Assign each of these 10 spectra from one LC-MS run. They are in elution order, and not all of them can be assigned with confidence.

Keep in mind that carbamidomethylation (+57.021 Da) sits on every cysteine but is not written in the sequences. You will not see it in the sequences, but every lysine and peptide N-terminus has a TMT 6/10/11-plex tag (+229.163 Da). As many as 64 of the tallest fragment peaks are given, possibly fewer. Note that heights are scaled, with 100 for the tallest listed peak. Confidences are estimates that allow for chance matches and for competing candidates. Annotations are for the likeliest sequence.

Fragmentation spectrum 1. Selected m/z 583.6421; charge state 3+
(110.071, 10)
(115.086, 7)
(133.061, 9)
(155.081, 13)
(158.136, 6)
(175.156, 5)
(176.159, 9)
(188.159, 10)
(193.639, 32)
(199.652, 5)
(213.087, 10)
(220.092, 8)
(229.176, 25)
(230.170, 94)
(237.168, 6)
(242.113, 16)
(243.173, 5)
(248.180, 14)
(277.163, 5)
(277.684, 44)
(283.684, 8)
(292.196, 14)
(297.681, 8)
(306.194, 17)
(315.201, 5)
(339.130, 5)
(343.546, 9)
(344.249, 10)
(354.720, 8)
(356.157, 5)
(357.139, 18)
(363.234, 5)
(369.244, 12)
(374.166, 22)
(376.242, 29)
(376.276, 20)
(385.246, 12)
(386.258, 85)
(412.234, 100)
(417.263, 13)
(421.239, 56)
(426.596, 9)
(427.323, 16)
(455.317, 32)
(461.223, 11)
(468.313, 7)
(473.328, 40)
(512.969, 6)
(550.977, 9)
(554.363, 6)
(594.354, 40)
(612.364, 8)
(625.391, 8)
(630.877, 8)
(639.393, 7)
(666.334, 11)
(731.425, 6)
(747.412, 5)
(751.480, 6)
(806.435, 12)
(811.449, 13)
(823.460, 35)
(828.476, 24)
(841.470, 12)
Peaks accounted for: 133.061 is y1, 220.092 is y2, 374.166 is y4, 731.425 is y5, 828.476 is y6, 193.639 is b1(2+), 243.173 is b2(2+), 461.223 is b6(2+), 356.157 is y4-18, 357.139 is y4-17, 811.449 is y6-17, 468.313 is b2-17, 554.363 is b3-98, 277.684 is b3-98(2+), 306.194 is b4-98(2+), 354.720 is b5-98(2+), 823.460 is b6-98, 412.234 is b6-98(2+), 639.393 is b8-98(2+), 550.977 is precursor-98(3+), 242.113 is internal-PGS, 230.170 is whole tag
First choice: RVS[Phospho]GPDPKPGSN 99%
Modified residues: phosphorylation on S3
Formula: C66[13C]8H124N19[15N]2O25P
Mass error: +1.2 ppm
Share of listed intensity explained: 44%
Bonds covered: 7 of 11
Taxon: Homo sapiens
Neutral mass: 1747.904 Da
Specificity: one end was not made by the enzyme

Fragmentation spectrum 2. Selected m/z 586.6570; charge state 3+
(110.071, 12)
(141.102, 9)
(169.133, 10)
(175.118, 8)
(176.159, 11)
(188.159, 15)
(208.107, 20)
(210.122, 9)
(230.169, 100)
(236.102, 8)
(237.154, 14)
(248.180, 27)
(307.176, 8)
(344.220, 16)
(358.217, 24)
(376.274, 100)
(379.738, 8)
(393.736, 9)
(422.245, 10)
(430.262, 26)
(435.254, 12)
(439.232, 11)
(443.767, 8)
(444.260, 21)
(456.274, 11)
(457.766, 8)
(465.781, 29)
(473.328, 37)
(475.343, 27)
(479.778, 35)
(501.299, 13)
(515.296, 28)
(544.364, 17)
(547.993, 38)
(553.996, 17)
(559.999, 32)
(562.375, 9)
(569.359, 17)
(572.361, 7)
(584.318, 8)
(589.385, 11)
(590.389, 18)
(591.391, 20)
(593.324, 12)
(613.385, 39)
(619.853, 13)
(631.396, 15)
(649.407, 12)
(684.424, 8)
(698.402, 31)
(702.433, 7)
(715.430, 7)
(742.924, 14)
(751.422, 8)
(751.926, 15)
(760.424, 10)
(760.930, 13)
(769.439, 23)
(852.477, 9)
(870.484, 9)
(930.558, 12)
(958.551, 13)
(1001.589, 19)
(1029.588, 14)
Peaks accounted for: 376.274 is y1, 475.343 is y2, 562.375 is y3, 237.154 is b2(2+), 715.430 is b4, 358.217 is b4(2+), 393.736 is b5(2+), 444.260 is b6(2+), 958.551 is b7, 479.778 is b7(2+), 1029.588 is b8, 515.296 is b8(2+), 544.364 is y3-18, 631.396 is y4-98, 702.433 is y5-98, 456.274 is b2-17, 569.359 is b3-17, 698.402 is b4-17, 769.439 is b5-17, 870.484 is b6-17, 435.254 is b6-18(2+), 593.324 is b10-98(2+), 930.558 is a7, 1001.589 is a8, 553.996 is precursor-98(3+), 230.169 is whole tag
First choice: SRLEATAAS[Phospho]SVK 50%; or SRLEATAASS[Phospho]VK 50%
Localization is not certain.
Taxon: Homo sapiens
Neutral mass: 1756.949 Da

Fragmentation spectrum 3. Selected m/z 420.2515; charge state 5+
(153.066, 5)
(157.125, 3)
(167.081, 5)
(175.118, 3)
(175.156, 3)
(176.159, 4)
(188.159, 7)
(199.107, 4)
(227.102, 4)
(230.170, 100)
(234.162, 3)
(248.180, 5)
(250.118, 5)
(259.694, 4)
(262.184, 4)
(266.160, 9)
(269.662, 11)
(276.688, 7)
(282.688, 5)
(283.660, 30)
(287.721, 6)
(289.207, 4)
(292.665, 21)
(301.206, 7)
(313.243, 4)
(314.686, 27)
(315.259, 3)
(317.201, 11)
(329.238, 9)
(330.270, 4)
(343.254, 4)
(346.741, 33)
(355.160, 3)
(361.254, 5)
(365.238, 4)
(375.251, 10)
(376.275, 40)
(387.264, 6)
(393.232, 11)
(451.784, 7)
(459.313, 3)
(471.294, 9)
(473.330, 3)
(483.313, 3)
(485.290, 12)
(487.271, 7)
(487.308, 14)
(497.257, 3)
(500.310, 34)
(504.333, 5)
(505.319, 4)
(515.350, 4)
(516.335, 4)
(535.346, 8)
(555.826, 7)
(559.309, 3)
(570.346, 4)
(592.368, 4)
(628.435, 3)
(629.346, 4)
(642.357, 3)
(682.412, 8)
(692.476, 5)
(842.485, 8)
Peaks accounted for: 376.275 is y1, 387.264 is y4(2+), 451.784 is y5(2+), 500.310 is y6(2+), 317.201 is b1, 485.290 is b5(2+), 515.350 is y2-17, 628.435 is y3-17, 555.826 is y7-18(2+), 497.257 is b3-18, 289.207 is a1, 487.271 is a3, 355.160 is internal-PEQ, 230.170 is whole tag
First choice: SES[Dehydrated]PKEPEQLRK 75%; or S[Dehydrated]ESPKEPEQLRK 5%; or SE[Dehydrated]SPKEPEQLRK 5%
Localization is not certain.
Neutral mass: 2096.221 Da

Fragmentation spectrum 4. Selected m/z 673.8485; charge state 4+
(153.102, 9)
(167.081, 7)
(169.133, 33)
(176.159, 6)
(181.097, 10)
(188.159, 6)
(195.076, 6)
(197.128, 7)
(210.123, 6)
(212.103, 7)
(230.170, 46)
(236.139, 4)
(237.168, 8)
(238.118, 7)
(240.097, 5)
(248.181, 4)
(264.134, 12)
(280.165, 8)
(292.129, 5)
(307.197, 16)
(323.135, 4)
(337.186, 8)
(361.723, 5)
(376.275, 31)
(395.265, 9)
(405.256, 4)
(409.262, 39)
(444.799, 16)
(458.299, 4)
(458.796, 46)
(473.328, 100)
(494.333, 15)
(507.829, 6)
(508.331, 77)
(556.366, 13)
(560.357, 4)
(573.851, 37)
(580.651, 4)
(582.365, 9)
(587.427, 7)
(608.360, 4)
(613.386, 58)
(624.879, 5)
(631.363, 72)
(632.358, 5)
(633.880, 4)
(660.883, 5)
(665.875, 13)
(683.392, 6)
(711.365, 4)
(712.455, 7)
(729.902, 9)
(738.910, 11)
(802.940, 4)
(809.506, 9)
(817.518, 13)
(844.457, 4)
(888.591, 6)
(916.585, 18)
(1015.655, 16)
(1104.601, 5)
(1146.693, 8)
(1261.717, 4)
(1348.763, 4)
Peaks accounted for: 376.275 is y1, 473.328 is y2, 237.168 is y2(2+), 711.365 is y4, 587.427 is b1, 817.518 is b3, 409.262 is b3(2+), 916.585 is b4, 458.796 is b4(2+), 1015.655 is b5, 508.331 is b5(2+), 1146.693 is b6, 573.851 is b6(2+), 1261.717 is b7, 631.363 is b7(2+), 556.366 is y3-98, 613.386 is y4-98, 307.197 is y4-98(2+), 712.455 is y5-98, 809.506 is y6-98, 405.256 is y6-98(2+), 665.875 is b8-98(2+), 729.902 is b9-98(2+), 844.457 is b11-98(2+), 888.591 is a4, 169.133 is internal-PV-28, 197.128 is internal-PV, 230.170 is whole tag
First choice: KTEVVMN[Deamidated]S[Phospho]QQTPVGT[Phospho]PK 90%
Modified residues: deamidation on N7, phosphorylation on S8 and phosphorylation on T15
Formula: C102[13C]12H195N24[15N]3O40P2S
Mass error: +3.1 ppm
Share of listed intensity explained: 75%
Bonds covered: 9 of 16
Taxon: Homo sapiens
Neutral mass: 2691.365 Da

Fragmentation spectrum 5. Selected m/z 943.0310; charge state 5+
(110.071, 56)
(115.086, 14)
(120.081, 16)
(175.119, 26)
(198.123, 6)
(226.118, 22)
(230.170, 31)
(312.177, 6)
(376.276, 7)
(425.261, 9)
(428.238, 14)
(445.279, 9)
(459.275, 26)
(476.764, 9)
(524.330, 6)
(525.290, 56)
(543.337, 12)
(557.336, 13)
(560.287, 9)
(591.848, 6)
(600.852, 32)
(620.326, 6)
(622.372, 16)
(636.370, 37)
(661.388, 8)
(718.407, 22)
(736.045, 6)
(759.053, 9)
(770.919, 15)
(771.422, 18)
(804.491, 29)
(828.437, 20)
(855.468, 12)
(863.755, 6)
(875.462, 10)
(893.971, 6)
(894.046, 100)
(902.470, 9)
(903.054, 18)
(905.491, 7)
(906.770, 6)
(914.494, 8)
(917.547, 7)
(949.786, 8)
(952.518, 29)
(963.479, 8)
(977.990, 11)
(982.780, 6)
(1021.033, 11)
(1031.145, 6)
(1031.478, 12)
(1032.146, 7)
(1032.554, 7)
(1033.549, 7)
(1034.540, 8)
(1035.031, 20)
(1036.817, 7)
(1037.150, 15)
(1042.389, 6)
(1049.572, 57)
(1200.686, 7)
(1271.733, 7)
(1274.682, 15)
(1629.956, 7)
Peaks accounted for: 175.119 is y1, 312.177 is y2, 425.261 is y3, 524.330 is y4, 661.388 is y5, 718.407 is y6, 855.468 is y7, 428.238 is y7(2+), 952.518 is y8, 476.764 is y8(2+), 1049.572 is y9, 525.290 is y9(2+), 1274.682 is y11, 560.287 is b4, 917.547 is b5, 459.275 is b5(2+), 557.336 is b7(2+), 1200.686 is b8, 600.852 is b8(2+), 1271.733 is b9, 636.370 is b9(2+), 770.919 is b12(2+), 828.437 is b13(2+), 1032.554 is y9-17, 591.848 is b8-18(2+), 977.990 is b16-98(2+), 1034.540 is b17-98(2+), 198.123 is internal-PQ-28, 226.118 is internal-PQ, 110.071 is immonium H, 120.081 is immonium F, 230.170 is whole tag, 771.422 is b12(2+) iso1, 1033.549 is y9-17 iso1
First choice: GSGEKPVSAPGDDTES[Phospho]LHS[Phospho]QGEEEFDMPQPPHGHVLHR at M+2 60%; or GSGEKPVSAPGDDT[Phospho]ESLHS[Phospho]QGEEEFDMPQPPHGHVLHR at M+2 35%
Localization is not certain.
Taxon: Homo sapiens
Neutral mass: 4710.119 Da (M+2 peak)

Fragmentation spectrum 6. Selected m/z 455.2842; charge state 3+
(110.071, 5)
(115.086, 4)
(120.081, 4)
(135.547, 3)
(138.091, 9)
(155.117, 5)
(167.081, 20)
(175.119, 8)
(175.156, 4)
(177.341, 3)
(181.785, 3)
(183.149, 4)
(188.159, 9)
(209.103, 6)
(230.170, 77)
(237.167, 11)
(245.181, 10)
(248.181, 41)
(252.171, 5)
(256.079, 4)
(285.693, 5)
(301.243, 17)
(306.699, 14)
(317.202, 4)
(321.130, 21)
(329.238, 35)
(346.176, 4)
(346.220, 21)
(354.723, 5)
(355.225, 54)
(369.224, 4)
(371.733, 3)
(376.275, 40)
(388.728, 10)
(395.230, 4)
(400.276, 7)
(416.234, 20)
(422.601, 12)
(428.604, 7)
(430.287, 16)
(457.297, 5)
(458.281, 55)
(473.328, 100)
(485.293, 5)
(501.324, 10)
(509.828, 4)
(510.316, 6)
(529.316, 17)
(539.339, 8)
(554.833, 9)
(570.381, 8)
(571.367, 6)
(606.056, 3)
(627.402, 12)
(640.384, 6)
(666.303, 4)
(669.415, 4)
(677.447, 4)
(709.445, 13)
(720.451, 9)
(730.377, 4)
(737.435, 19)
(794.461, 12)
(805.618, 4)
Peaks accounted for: 376.275 is y1, 473.328 is y2, 237.167 is y2(2+), 570.381 is y3, 285.693 is y3(2+), 627.402 is y4, 571.367 is b3, 640.384 is b4, 737.435 is b5, 794.461 is b6, 388.728 is y6-17(2+), 709.445 is a5, 230.170 is whole tag
First choice: LLDS[Dehydrated]PGPPK 85%
Modified residues: dehydration on S4
Formula: C58[13C]8H108N12[15N]2O16
Mass error: +2.3 ppm
Share of listed intensity explained: 37%
Bonds covered: 6 of 8
Taxon: Homo sapiens
Neutral mass: 1362.831 Da

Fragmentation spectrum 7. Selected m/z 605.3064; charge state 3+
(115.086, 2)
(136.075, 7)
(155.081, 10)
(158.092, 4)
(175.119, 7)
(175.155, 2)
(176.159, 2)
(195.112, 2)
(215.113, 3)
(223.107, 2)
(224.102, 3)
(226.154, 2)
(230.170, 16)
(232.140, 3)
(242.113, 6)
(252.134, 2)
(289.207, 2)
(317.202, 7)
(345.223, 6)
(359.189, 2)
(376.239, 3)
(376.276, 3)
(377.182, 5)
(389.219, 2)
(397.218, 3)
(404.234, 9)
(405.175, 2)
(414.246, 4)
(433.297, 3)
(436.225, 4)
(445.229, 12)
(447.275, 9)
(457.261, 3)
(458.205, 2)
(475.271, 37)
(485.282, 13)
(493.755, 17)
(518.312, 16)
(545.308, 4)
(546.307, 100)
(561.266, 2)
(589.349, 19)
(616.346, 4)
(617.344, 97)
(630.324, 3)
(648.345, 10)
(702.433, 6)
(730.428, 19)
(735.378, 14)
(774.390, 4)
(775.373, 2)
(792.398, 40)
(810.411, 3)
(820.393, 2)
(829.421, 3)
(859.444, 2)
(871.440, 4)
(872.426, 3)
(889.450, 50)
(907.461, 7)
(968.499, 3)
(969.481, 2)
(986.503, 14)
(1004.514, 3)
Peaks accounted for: 175.119 is y1, 232.140 is y2, 345.223 is y3, 317.202 is b1, 404.234 is b2, 475.271 is b3, 546.307 is b4, 617.344 is b5, 730.428 is b6, 158.092 is y1-17, 215.113 is y2-17, 414.246 is y4-98, 485.282 is y5-98, 648.345 is y6-98, 735.378 is y7-98, 792.398 is y8-98, 889.450 is y9-98, 445.229 is y9-98(2+), 986.503 is y10-98, 493.755 is y10-98(2+), 457.261 is b3-18, 289.207 is a1, 376.239 is a2, 447.275 is a3, 518.312 is a4, 589.349 is a5, 702.433 is a6, 155.081 is internal-PG, 195.112 is internal-PP, 224.102 is internal-PGS-18, 242.113 is internal-PGS, 252.134 is internal-PPG, 405.175 is internal-PGSY, 136.075 is immonium Y, 230.170 is whole tag
First choice: SSAAALPPGSYAS[Phospho]LGR 98%
Modified residues: phosphorylation on S13
Formula: C73[13C]4H126N20[15N]O27P
Mass error: -0.0 ppm
Share of listed intensity explained: 88%
Bonds covered: 9 of 15
Taxon: Homo sapiens
Neutral mass: 1812.897 Da
Specificity: one end was not made by the enzyme

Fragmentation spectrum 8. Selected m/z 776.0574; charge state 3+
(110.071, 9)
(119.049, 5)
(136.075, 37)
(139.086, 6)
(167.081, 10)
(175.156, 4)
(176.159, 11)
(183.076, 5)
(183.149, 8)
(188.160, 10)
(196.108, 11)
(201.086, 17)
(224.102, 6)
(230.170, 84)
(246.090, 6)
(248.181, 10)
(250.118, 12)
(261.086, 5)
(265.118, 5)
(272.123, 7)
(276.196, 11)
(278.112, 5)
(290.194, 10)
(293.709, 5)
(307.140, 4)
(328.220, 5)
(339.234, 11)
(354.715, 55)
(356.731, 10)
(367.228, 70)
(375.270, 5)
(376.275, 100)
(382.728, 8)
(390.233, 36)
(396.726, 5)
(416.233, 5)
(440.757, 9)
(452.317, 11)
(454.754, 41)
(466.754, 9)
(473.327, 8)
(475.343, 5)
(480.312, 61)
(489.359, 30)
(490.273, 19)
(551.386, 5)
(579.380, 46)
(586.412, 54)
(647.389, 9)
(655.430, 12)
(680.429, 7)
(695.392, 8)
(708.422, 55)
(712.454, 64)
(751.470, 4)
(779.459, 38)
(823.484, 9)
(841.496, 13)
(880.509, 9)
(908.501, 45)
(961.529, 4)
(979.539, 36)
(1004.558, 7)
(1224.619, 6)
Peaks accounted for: 376.275 is y1, 489.359 is y2, 586.412 is y3, 293.709 is y3(2+), 367.228 is b1, 480.312 is b2, 579.380 is b3, 290.194 is b3(2+), 708.422 is b4, 354.715 is b4(2+), 779.459 is b5, 390.233 is b5(2+), 908.501 is b6, 454.754 is b6(2+), 979.539 is b7, 490.273 is b7(2+), 1224.619 is b9, 655.430 is y4-98, 328.220 is y4-98(2+), 712.454 is y5-98, 356.731 is y5-98(2+), 841.496 is y6-98, 1004.558 is y7-98, 961.529 is b7-18, 339.234 is a1, 452.317 is a2, 551.386 is a3, 680.429 is a4, 751.470 is a5, 880.509 is a6, 183.076 is internal-EA-18, 201.086 is internal-EA, 246.090 is internal-MN, 250.118 is internal-NY-28, 272.123 is internal-AEA, 278.112 is internal-NY, 110.071 is immonium H, 136.075 is immonium Y, 230.170 is whole tag
First choice: HIVEAEAMNYEGS[Phospho]PIK 99%
Modified residues: phosphorylation on S13
Formula: C94[13C]8H163N22[15N]2O33PS
Mass error: +0.9 ppm
Share of listed intensity explained: 85%
Bonds covered: 11 of 15
Taxon: Homo sapiens
Neutral mass: 2325.150 Da
Specificity: one end was not made by the enzyme

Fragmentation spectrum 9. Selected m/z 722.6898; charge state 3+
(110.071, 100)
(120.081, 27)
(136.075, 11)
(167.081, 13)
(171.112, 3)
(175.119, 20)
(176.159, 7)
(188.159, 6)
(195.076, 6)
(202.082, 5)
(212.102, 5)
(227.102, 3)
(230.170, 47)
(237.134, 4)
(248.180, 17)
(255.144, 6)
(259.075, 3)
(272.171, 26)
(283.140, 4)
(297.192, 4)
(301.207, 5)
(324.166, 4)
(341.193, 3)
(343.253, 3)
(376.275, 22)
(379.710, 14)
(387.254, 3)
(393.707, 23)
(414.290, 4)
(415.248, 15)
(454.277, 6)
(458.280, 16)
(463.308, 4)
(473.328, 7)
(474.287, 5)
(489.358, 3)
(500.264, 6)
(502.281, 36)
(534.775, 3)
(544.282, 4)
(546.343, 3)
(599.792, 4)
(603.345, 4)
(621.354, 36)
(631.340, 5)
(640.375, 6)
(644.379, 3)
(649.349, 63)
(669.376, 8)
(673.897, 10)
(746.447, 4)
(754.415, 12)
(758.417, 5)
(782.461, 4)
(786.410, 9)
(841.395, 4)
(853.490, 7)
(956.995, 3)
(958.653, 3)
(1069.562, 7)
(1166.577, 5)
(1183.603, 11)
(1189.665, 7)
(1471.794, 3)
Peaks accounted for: 175.119 is y1, 272.171 is y2, 415.248 is b2, 502.281 is b3, 649.349 is b4, 786.410 is b5, 393.707 is b5(2+), 500.264 is b7(2+), 255.144 is y2-17, 341.193 is y3-98, 454.277 is y4-98, 640.375 is y6-98, 754.415 is y7-98, 853.490 is y8-98, 1069.562 is y10-98, 1183.603 is y11-98, 631.340 is b4-18, 534.775 is b8-18(2+), 599.792 is b9-17(2+), 387.254 is a2, 474.287 is a3, 621.354 is a4, 758.417 is a5, 202.082 is internal-NS, 237.134 is internal-HV, 110.071 is immonium H, 120.081 is immonium F, 230.170 is whole tag
First choice: GQSFHVNSEVNSVLS[Phospho]PR 98%
Modified residues: phosphorylation on S15
Formula: C87[13C]4H146N26[15N]O32P
Mass error: +0.3 ppm
Share of listed intensity explained: 69%
Bonds covered: 7 of 16
Taxon: Homo sapiens
Neutral mass: 2165.048 Da
Specificity: one end was not made by the enzyme

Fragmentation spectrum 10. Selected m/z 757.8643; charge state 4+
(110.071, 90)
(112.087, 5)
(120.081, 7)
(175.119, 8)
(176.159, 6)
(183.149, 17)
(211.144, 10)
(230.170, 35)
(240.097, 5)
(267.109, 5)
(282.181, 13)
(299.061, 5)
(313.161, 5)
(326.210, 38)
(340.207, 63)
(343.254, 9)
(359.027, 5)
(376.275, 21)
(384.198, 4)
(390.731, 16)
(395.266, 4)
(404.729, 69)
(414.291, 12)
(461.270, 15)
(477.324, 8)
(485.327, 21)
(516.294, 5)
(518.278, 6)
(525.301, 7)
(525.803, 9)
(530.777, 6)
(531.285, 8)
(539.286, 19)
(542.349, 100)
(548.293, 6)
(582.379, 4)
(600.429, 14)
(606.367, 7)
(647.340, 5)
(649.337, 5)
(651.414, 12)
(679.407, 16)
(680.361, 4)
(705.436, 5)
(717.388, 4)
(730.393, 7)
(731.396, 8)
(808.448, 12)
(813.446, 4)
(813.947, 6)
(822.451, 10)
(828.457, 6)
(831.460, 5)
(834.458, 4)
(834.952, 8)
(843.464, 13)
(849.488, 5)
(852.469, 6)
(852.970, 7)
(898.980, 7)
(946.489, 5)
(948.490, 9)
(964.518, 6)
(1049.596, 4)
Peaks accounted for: 175.119 is y1, 343.254 is b1, 414.291 is b2, 485.327 is b3, 542.349 is b4, 679.407 is b5, 340.207 is b5(2+), 808.448 is b6, 404.729 is b6(2+), 461.270 is b7(2+), 1049.596 is b8, 525.301 is b8(2+), 516.294 is b8-18(2+), 651.414 is a5, 183.149 is internal-PL-28, 211.144 is internal-PL, 267.109 is internal-HE, 282.181 is internal-PLA, 395.266 is internal-PLAI, 110.071 is immonium H, 112.087 is immonium R-17, 230.170 is whole tag
First choice: LAAGHELQPLAIVDQRPSS[Phospho]RAS[Phospho]S[Phospho]R 25%; or LAAGHELQPLAIVDQRPS[Phospho]SRAS[Phospho]S[Phospho]R 20%; or LAAGHELQPLAIVDQRPS[Phospho]S[Phospho]RASS[Phospho]R 20%; or LAAGHELQPLAIVDQRPS[Phospho]S[Phospho]RAS[Phospho]SR 20%
Localization is not certain.
Taxon: Homo sapiens
Neutral mass: 3027.428 Da

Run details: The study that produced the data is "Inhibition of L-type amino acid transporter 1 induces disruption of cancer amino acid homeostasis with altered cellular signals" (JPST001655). Sample organism: Homo sapiens. Sample conditions: material: biliary tract cancer cells; strain: KKU-100; time: 30 min; extract: Fe(III)-IMAC phosphopeptide enrichment. Digestion of the proteins employed trypsin. The mass spectrometer was Q Exactive.